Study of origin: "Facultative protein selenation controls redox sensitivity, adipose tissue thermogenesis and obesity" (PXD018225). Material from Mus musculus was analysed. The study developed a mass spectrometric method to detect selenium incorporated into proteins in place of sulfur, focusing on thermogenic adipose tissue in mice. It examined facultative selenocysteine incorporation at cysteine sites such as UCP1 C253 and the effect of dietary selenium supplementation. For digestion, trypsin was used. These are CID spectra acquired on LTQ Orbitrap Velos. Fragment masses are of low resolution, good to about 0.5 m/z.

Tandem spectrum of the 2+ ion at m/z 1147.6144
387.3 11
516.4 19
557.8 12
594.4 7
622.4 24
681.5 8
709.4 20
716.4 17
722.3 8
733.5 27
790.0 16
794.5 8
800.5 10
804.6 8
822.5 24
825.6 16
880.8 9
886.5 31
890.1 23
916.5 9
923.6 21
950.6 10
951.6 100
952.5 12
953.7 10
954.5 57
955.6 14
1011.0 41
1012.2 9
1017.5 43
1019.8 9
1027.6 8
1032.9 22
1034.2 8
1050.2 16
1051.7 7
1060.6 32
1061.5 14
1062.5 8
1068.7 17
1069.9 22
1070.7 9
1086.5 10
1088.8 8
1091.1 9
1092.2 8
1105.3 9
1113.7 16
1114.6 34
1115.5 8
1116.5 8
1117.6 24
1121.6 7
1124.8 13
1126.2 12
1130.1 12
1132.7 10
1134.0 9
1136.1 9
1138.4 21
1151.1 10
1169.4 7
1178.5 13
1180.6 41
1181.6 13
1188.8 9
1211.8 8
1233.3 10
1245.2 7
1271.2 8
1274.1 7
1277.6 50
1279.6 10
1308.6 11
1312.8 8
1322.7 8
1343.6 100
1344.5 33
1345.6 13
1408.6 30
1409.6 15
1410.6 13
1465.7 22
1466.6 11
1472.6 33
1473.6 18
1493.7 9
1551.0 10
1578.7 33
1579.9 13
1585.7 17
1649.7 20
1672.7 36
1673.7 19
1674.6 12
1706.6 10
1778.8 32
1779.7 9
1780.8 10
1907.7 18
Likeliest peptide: TK[TMT6plex]YSLEYYMGLAEELVR 85%; alternatively other 15%
Chemical formula: C102[13C]4H165N22[15N]O31S | Calculated mass: 2293.1867 Da | Precursor mass error: +12.0 ppm
Annotation: 387.3 [y3]; 516.4 [y4]; 716.4 [y6]; 886.5 [y8]; 1017.5 [y9]; 1180.6 [y10]; 1343.6 [y11]; 1472.6 [y12]; 1585.7 [y13]; 1672.7 [y14]; 622.4 [b3]; 709.4 [b4]; 822.5 [b5]; 951.6 [b6]; 1114.6 [b7]; 1277.6 [b8]; 1408.6 [b9]; 1465.7 [b10]; 733.5 [b10^2]; 1578.7 [b11]; 790.0 [b11^2]; 1649.7 [b12]; 825.6 [b12^2]; 1778.8 [b13]; 890.1 [b13^2]; 954.5 [b14^2]; 1011.0 [b15^2]; 1060.6 [b16^2]; 594.4 [a3]; 794.5 [a5]; 923.6 [a6]; 1086.5 [a7]; 952.5 [b6 iso1]; 1115.5 [b7 iso1]; 1181.6 [y10 iso1]; 1344.5 [y11 iso1]; 1409.6 [b9 iso1]; 1466.6 [b10 iso1]; 1473.6 [y12 iso1]; 1579.9 [b11 iso1]; 1673.7 [y14 iso1]; 1779.7 [b13 iso1]